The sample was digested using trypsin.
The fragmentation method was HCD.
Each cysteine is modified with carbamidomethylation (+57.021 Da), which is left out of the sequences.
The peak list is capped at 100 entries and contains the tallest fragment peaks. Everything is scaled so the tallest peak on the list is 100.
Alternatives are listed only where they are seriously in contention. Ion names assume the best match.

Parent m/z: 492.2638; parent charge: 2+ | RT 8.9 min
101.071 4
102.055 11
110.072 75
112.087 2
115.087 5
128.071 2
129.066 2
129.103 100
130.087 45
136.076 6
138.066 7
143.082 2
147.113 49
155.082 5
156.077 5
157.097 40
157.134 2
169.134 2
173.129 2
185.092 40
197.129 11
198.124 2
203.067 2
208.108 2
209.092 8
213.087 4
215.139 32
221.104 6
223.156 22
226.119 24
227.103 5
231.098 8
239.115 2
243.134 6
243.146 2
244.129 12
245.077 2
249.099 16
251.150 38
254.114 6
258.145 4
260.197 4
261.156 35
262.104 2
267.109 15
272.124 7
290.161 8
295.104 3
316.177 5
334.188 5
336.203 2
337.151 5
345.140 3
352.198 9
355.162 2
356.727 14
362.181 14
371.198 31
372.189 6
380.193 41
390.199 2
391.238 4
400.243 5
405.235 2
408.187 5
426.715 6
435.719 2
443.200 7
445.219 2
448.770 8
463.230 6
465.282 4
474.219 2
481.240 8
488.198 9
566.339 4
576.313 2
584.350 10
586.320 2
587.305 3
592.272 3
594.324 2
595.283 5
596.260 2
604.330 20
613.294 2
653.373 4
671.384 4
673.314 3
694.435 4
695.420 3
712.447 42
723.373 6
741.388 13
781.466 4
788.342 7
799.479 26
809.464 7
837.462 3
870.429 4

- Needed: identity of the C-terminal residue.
  K, that is, lysine.

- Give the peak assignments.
  102.055 = Imm-E; 110.072 = Imm-H; 129.103 = y(1)-H2O; 130.087 = y(1)-NH3; 147.113 = y(1); 215.139 = a(2); 243.134 = b(2); 243.146 = y(2)-H2O; 244.129 = y(2)-NH3; 261.156 = y(2); 345.140 = int TEN; 352.198 = a(3); 371.198 = y(6)²⁺; 372.189 = y(3)-H2O; 380.193 = b(3); 390.199 = y(3); 426.715 = y(7)-H2O²⁺; 435.719 = y(7)²⁺; 474.219 = y(4)-NH3; 481.240 = int EHLT; 576.313 = b(5)-H2O; 586.320 = y(5)-H2O; 587.305 = y(5)-NH3; 594.324 = b(5); 604.330 = y(5); 723.373 = b(6); 741.388 = y(6); 870.429 = y(7)

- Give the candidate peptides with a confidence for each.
  1) LEHLTENK, 95%

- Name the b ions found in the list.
  b2, b3, b5 and b6.

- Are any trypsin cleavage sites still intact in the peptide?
  Count: 0.

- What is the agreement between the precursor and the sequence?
  +4.8 ppm, based on a calculated m/z of 492.2615.